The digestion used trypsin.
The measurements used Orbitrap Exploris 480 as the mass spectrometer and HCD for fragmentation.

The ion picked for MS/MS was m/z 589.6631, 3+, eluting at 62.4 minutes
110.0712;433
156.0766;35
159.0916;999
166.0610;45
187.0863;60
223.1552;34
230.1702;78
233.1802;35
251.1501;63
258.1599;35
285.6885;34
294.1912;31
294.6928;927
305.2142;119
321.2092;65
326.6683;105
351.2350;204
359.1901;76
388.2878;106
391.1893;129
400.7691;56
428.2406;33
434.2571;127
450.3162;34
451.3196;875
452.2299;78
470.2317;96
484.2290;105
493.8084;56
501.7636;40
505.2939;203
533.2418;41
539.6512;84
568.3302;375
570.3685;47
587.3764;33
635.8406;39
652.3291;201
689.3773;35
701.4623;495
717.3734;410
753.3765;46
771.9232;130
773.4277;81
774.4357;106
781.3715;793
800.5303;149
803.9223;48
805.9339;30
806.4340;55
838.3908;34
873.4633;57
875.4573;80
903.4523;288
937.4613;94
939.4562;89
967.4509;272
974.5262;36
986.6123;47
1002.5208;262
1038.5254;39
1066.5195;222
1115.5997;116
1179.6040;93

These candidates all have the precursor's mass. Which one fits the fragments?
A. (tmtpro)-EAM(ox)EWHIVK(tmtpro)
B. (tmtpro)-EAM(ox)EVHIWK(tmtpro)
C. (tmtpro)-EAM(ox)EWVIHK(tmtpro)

It is C, (tmtpro)-EAM(ox)EWVIHK(tmtpro). b and y ions matched: 10 for A, 7 for B and 15 for C.

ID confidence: 0.99
Annotated peaks: y(1) 451.3196, y(2)++ 294.6928, y(3) 701.4623, y(3)++ 351.2350, y(4) 800.5303, y(4)++ 400.7691, y(5) 986.6123, y(5)++ 493.8084, b(1) 434.2571, b(2) 505.2939, b(3) 652.3291, b(4) 781.3715, b(5) 967.4509, b(6) 1066.5195, b(7) 1179.6040, y(2)-H2O 570.3685, b(4)-CH4SO 717.3734, b(5)-CH4SO 903.4523, b(6)-CH4SO 1002.5208, b(7)-CH4SO 1115.5997, a(4) 753.3765, a(5) 939.4562, a(6) 1038.5254, precursor-CH4SO+++ 568.3302, internal IH-CO 223.1552, internal IH 251.1501, imm. H 110.0712, imm. W 159.0916, tag ion 305.2142